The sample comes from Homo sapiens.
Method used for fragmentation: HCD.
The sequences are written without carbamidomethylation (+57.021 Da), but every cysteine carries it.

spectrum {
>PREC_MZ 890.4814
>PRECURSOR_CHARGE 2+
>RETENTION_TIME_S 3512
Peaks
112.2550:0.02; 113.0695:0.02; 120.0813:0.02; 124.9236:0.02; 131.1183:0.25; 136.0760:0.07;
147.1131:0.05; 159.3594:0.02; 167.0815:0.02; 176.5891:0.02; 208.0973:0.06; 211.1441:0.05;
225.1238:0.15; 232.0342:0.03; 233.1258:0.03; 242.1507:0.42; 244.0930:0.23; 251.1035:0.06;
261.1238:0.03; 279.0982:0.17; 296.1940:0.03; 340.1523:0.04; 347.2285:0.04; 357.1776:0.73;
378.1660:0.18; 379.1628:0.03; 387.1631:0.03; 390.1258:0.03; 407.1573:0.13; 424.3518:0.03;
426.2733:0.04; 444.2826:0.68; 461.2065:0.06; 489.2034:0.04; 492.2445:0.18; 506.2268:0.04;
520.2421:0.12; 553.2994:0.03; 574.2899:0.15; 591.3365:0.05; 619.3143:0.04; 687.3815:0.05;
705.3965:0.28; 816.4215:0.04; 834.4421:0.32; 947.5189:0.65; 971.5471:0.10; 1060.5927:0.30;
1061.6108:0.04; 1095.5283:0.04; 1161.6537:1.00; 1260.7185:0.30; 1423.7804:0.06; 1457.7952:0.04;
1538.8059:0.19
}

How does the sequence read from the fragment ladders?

A precursor at m/z 890.4814 with charge 2+ means a neutral mass of 1778.948 Da.

Start at 19.018 (water plus a proton) and follow the y series from the C-terminus:
y1 147.1131: +128.0953 = K
y3 347.2285: +200.1154 = perhaps L/I + S, or T + V (order unknown)
y4 444.2826: +97.0541 = P
y6 705.3965: +261.1139 = perhaps F + N (order unknown)
y7 834.4421: +129.0456 = E
y8 947.5189: +113.0768 = L/I
y9 1060.5927: +113.0738 = L/I
y10 1161.6537: +101.0610 = T
y11 1260.7185: +99.0648 = V
y12 1423.7804: +163.0619 = Y
y13 1538.8059: +115.0255 = D
Beyond the last y ion, up to the whole peptide (MH+): 241.15 = perhaps L/I + Q (order unknown)

b ions: N-terminus first, starting mass one proton (1.007):
b2 242.1507: +241.1434 = perhaps L/I + Q (order unknown)
b3 357.1776: +115.0269 = D
b4 520.2421: +163.0645 = Y
b5 619.3143: +99.0722 = V

What the steps support is [241.1434]DYVTLLE[261.1139]P[200.1154]K; they leave the rest open. L is written for L/I.

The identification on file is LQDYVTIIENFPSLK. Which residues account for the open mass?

LQ weighs 241.143, for the gap of 241.1434.
NF weighs 261.111, for the gap of 261.1139.
SL weighs 200.116, for the gap of 200.1154.
Calculated mass 1778.945 Da; observed 1778.948 Da.

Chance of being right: 99%
Annotation:
120.0813  Imm-F
136.0760  Imm-Y
147.1131  y1
225.1238  b2-NH3
242.1507  b2
244.0930  int QD
251.1035  int DY-CO
279.0982  int DY
340.1523  b3-NH3
347.2285  y3
357.1776  b3
378.1660  int DYV
407.1573  int QDY
426.2733  y4-H2O
444.2826  y4
492.2445  a4
506.2268  int QDYV
520.2421  b4
619.3143  b5
687.3815  y6-H2O
705.3965  y6
816.4215  b7-NH3
834.4421  y7
947.5189  y8
1060.5927  y9
1161.6537  y10
1260.7185  y11
1423.7804  y12
1538.8059  y13